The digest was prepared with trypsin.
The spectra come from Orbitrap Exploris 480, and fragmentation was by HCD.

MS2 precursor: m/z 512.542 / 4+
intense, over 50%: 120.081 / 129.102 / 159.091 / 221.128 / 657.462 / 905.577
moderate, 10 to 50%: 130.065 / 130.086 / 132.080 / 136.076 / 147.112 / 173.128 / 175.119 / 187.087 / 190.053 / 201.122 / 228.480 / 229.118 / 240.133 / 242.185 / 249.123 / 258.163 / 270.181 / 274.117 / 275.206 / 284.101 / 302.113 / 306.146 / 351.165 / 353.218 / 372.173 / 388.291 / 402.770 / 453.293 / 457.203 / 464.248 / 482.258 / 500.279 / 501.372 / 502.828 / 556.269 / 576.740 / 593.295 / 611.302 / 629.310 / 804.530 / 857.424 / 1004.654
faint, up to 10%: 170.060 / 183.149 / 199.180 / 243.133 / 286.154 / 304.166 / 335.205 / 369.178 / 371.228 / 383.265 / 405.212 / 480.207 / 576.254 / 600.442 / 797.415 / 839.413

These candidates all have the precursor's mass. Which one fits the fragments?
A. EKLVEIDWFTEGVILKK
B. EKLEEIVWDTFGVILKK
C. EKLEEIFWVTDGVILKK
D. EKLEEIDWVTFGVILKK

Which one? D, EKLEEIDWVTFGVILKK. Matches (b and y ions) = 7 for A, 13 for B, 9 for C and 15 for D.

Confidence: firm, 99%
Matched peaks: 159.09 Imm-W | 120.08 Imm-F | 129.10 y(1)-H2O | 657.46 y(6) | 905.58 y(8) | 221.13 internal TF-CO | 302.11 internal DW | 274.12 internal DW-CO | 804.53 y(7) | 611.30 b(5)-H2O | 147.11 y(1) | 501.37 y(4) | 629.31 b(5) | 453.29 y(8)(2+) | 240.13 b(2)-H2O | 275.21 y(2) | 388.29 y(3) | 353.22 b(3)-H2O | 402.77 y(7)(2+) | 857.42 b(7) | 1004.65 y(9) | 270.18 internal GVI | 482.26 b(4)-H2O | 201.12 internal VT | 173.13 internal VT-CO | 130.09 y(1)-NH3 | 242.19 internal KL | 502.83 y(9)(2+) | 372.17 internal LEE | 249.12 internal TF | 229.12 internal ID | 306.15 internal TFG | 839.41 b(7)-H2O | 243.13 internal LE | 405.21 internal VTFG | 371.23 b(3) | 304.17 internal FGV | 286.15 internal WV | 600.44 y(5) | 383.27 internal GVIL